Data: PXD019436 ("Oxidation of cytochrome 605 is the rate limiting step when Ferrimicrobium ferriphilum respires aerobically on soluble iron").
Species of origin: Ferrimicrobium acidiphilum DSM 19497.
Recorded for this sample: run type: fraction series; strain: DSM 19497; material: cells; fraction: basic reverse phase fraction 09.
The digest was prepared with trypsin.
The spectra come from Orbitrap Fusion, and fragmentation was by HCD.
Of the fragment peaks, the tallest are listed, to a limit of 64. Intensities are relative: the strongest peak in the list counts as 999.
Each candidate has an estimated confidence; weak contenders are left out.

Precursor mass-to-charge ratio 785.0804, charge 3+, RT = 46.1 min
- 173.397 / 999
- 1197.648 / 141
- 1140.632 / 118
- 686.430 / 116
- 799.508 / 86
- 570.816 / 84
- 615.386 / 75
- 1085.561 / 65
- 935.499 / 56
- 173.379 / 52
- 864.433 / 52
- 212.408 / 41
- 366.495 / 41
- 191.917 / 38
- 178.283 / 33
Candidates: {"GATILAVATDGDAGPDELADIVLR": "90%"}
Mods: none; Chemical formula: C101H169N27O37; Monoisotopic mass: 2352.2173 Da; Protein's organism: Ferrimicrobium acidiphilum; Neutral mass: 2352.219 Da
Interpreted peaks: 570.816 y10++, 615.386 y5+, 686.430 y6+, 799.508 y7+, 864.433 y17++, 1085.561 b12+, 1140.632 y10+, 1197.648 y11+